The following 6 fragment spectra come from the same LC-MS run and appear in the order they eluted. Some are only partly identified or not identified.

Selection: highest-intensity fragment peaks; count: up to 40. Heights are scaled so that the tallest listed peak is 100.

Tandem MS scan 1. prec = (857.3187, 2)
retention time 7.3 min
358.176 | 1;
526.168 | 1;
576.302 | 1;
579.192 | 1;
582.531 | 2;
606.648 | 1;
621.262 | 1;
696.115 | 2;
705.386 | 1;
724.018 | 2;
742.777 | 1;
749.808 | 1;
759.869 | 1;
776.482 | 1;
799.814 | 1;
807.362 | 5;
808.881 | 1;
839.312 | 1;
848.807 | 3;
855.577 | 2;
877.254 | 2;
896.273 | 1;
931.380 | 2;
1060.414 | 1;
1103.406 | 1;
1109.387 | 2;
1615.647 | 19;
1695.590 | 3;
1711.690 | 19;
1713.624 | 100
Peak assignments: 931.380: y8 | 1060.414: y9 | 742.777: y12^2+ | 358.176: b3 | 576.302: y6-H3PO4 | 1109.387: b9-H3PO4 | 848.807: precursor-NH3^2+ | 1713.624: precursor
Possible identities:
- NDKS[Phospho]EEEQS[Phospho]SSSVK (low, 40%)
- NDKS[Phospho]EEEQSSS[Phospho]SVK (very low, 20%)
- NDKS[Phospho]EEEQSSSS[Phospho]VK (very low, 15%)
- NDKS[Phospho]EEEQSS[Phospho]SSVK (very low, 15%)
Precursor neutral mass: 1712.623 Da

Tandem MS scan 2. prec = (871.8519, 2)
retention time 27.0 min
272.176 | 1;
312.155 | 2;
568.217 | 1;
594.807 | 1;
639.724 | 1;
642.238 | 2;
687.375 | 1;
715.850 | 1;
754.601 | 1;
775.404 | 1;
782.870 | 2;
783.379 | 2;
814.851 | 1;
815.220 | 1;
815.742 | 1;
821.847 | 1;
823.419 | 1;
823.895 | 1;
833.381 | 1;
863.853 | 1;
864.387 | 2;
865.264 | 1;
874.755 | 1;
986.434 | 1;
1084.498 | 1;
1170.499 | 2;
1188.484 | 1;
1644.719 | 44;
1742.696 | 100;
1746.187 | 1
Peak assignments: 986.434: b8 | 1170.499: b10-H3PO4 | 1742.696: precursor
Possible identities:
- RGPGLY[Phospho]YVDS[Phospho]EGNR (very low, 30%)
- RGPGLYY[Phospho]VDS[Phospho]EGNR (very low, 25%)
Precursor neutral mass: 1741.689 Da

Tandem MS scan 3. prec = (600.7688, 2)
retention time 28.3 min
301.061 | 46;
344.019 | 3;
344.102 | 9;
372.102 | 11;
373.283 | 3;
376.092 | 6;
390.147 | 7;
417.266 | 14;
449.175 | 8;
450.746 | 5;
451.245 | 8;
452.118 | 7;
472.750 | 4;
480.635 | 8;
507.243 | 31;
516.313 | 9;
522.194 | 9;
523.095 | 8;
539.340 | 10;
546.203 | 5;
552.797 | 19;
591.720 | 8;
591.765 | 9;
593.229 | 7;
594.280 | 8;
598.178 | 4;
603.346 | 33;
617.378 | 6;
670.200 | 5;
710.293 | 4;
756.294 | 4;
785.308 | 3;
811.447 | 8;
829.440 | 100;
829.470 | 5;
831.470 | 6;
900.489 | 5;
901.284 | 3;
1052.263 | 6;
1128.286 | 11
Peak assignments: 516.313: y4 | 603.346: y5 | 829.440: y7 | 900.489: y8 | 450.746: y8^2+ | 301.061: b2 | 372.102: b3 | 811.447: y7-H2O | 344.102: a3 | 591.765: precursor-H2O^2+
Possible identities:
- GY[Phospho]APESVLER (fairly high, 90%)
Modified residues: phosphorylation on Y2 | Calculated monoisotopic mass: 1199.5224 Da | Precursor neutral mass: 1199.523 Da | Residues whose order the peaks leave open: G1-Y2, P4-E5, V7-R10

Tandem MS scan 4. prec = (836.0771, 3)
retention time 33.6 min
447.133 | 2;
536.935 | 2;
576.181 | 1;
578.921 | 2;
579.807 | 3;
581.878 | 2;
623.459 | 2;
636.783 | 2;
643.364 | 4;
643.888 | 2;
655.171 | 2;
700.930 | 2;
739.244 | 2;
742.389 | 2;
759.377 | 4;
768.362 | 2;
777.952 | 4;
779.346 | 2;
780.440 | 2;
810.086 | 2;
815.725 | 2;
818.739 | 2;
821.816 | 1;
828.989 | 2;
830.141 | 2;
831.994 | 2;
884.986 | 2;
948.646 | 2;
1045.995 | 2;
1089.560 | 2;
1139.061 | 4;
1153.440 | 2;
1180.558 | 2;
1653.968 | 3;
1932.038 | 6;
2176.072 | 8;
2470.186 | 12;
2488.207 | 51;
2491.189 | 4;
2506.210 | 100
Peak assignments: 643.364: y11^2+ | 777.952: y14^2+ | 1653.968: y15 | 884.986: y16^2+ | 1932.038: y17 | 759.377: y19^3+ | 1180.558: b20^2+ | 2506.210: precursor
Possible identities:
- ETTY[Phospho]YDVLGVKPNATQEELKK (low, 50%)
- ETTYY[Phospho]DVLGVKPNATQEELKK (very low, 20%)
- ET[Phospho]TYYDVLGVKPNATQEELKK (very low, 10%)
- ETT[Phospho]YYDVLGVKPNATQEELKK (very low, 10%)
Precursor neutral mass: 2505.209 Da

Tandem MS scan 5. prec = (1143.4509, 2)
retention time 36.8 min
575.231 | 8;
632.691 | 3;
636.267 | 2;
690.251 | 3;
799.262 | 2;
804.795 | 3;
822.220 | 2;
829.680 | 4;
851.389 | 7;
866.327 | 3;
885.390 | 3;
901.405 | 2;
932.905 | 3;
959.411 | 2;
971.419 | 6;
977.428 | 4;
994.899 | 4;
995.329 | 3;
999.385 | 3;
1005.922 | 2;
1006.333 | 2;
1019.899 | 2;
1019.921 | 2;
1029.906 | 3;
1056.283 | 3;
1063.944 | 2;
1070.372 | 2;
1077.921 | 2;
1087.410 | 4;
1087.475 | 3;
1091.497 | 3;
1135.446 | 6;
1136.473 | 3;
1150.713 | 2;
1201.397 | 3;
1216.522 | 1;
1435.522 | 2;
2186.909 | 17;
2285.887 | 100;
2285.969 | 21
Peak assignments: 575.231: y5 | 690.251: y6 | 1070.372: y9 | 1201.397: y10 | 1435.522: y12 | 851.389: b8 | 1216.522: b11 | 1019.899: b18^2+ | 2285.887: precursor
Possible identities:
- GHLDAELDAYMAQT[Phospho]DPETND (fairly high, 85%)
Modified residues: phosphorylation on T14 | Calculated monoisotopic mass: 2284.8831 Da | Precursor neutral mass: 2284.887 Da | Residues whose order the peaks leave open: G1-D8, A9-Y10, A12-T14, P16-T18, N19-D20

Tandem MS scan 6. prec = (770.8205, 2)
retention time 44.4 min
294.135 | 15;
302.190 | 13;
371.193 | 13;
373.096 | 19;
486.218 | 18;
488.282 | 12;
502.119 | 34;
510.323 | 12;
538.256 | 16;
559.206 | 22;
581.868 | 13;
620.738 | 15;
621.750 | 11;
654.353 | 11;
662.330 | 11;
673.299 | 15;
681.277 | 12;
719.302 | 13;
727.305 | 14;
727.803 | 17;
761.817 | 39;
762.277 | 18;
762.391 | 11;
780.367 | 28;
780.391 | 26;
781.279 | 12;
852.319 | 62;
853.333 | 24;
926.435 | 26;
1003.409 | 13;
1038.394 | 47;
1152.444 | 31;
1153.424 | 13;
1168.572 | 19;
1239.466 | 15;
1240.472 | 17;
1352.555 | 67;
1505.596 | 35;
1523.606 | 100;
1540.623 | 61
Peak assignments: 926.435: y8 | 1168.572: y10 | 502.119: b3 | 762.277: b5 | 761.817: precursor-H2O^2+
Possible identities:
- Y[Phospho]EELFPAFSDSR (fairly high, 90%)
Modified residues: phosphorylation on Y1 | Calculated monoisotopic mass: 1539.6283 Da | Precursor neutral mass: 1539.626 Da | Residues whose order the peaks leave open: Y1-E2, P6-R12

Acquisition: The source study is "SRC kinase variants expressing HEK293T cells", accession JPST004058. In terms of species, the sample is from Homo sapiens. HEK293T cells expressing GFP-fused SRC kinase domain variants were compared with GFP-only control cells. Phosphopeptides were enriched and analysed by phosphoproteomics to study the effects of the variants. Recorded for this sample: strain: HEK293T; material: cell lysate; extract: TiO2 phosphopeptide enrichment. Proteins were cut into peptides with trypsin.